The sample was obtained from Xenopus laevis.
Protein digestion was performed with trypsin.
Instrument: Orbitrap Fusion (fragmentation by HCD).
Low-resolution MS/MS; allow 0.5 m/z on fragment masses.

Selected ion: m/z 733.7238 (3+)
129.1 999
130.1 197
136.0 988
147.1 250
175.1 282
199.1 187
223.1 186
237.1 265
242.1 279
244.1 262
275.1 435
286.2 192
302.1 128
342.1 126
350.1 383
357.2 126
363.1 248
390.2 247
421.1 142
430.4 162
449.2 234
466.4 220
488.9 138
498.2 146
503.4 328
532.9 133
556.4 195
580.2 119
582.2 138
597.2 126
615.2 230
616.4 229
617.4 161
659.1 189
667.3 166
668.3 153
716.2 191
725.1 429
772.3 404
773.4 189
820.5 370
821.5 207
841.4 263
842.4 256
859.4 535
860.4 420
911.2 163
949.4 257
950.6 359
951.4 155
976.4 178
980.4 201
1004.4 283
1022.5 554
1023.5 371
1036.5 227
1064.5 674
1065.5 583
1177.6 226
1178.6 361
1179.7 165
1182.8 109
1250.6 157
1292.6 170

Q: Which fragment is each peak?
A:
mz,ion
147.1,y_1
275.1,y_2
390.2,y_3
503.4,y_4
616.4,y_5
820.5,y_7
949.4,y_8
1064.5,y_9
532.9,y_9++
1177.6,y_10
1036.5,y_19++
242.1,b_2
556.4,b_6
772.3,b_8
859.4,b_9
430.4,b_9++
1022.5,b_10
1250.6,b_12
129.1,y_1-H2O
841.4,b_9-H2O
1004.4,b_10-H2O
136.0,Y immonium
773.4,b_8 isotope
821.5,y_7 isotope
1023.5,b_10 isotope

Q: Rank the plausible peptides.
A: KLGGSLTDSYLDEGFLLDKK (99%)

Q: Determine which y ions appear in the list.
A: y1, y2, y3, y4, y5, y7, y8, y9, y10 and y19.

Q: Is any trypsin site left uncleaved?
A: No cut occurred after K1 and K19, so the count is 2.

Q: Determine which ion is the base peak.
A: The peak at m/z 129.1 is y_1-H2O: the last residue (K), charge 1+ after loss of water.

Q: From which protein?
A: T-complex protein 1 subunit beta (cct2.S, Q8AVB7), residues 204 to 223.